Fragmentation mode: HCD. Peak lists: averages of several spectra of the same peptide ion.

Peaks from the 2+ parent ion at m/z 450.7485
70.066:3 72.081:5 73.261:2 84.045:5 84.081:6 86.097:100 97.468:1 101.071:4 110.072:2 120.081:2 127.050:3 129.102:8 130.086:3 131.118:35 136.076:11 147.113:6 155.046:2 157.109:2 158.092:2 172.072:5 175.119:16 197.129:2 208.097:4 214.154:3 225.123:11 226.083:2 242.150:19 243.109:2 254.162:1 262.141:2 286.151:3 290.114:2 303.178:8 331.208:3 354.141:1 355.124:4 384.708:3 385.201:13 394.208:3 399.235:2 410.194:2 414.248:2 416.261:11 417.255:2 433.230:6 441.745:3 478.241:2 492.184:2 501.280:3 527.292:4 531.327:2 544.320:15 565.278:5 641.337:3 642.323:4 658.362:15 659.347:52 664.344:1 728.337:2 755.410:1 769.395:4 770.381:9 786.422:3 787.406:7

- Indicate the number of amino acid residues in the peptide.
  Peptide length = 7 residues.

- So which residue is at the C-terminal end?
  Residue: arginine (R).

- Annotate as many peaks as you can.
  imm L/I at 86.097 | y(5) at 659.347 | b(2) at 242.150 | y(1) at 175.119 | y(4) at 544.320 | b(2)-NH3 at 225.123 | y(3) at 416.261 | y(6)-NH3 at 770.381 | y(2) at 303.178 | y(6) at 787.406 | imm Q-NH3 at 84.045 | imm Q at 101.071 | y(5)-NH3 at 642.323 | y(4)-NH3 at 527.292 | parent-H2O++ at 441.745 | y(6)++ at 394.208 | y(2)-NH3 at 286.151 | a(2) at 214.154 | y(1)-NH3 at 158.092 | y(1)-H2O at 157.109 | y(3)-NH3 at 399.235

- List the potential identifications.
  1. LQN(+0.98)QLQR - 0.99

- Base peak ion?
  The signal at m/z 86.097 is annotated imm L/I: the immonium ion of leucine or isoleucine.

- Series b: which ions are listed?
  b2.

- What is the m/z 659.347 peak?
  m/z 659.347 is identified as y(5), representing the last 5 residues (NQLQR), charge 1+.

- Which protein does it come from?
  Anaerobic glycerol-3-phosphate dehydrogenase subunit B (glpB, P13033), residues 258 to 264.